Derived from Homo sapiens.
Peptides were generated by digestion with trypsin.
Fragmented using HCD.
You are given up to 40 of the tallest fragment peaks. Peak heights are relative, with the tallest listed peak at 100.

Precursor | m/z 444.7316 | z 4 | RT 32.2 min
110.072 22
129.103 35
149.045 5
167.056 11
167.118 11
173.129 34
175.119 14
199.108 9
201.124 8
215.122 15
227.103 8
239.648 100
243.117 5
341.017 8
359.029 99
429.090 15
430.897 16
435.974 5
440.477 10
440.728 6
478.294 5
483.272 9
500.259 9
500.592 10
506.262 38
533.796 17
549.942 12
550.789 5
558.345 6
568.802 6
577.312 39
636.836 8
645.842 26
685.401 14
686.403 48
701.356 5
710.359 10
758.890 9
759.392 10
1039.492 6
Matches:
- KMPEHSTLMKDFRR (99%)
Modified residues: none | Molecular formula: C76H126N24O21S2 | Calculated monoisotopic mass: 1774.8971 Da | Bonds covered: 9 of 13 | Organism: Homo sapiens | Measured neutral mass: 1774.897 Da
Fragment ions:
110.072 22 immonium H
129.103 35 none
149.045 5 none
167.056 11 none
167.118 11 none
173.129 34 none
175.119 14 y1
199.108 9 internal PE-CO
201.124 8 none
215.122 15 none
227.103 8 internal PE
239.648 100 y3^2+
243.117 5 b2-NH3
341.017 8 none
359.029 99 none
429.090 15 none
430.897 16 y10^3+
435.974 5 none
440.477 10 p-NH3^4+
440.728 6 p-NH3^4+ M+1
478.294 5 y3
483.272 9 y7^2+
500.259 9 none
500.592 10 none
506.262 38 y12^3+
533.796 17 y8^2+
549.942 12 y13^3+
550.789 5 none
558.345 6 none
568.802 6 y9-NH3^2+
577.312 39 y9^2+
636.836 8 y10-H2O^2+
645.842 26 y10^2+
685.401 14 none
686.403 48 none
701.356 5 y11-H2O^2+
710.359 10 y11^2+
758.890 9 y12^2+
759.392 10 y12^2+ M+1
1039.492 6 none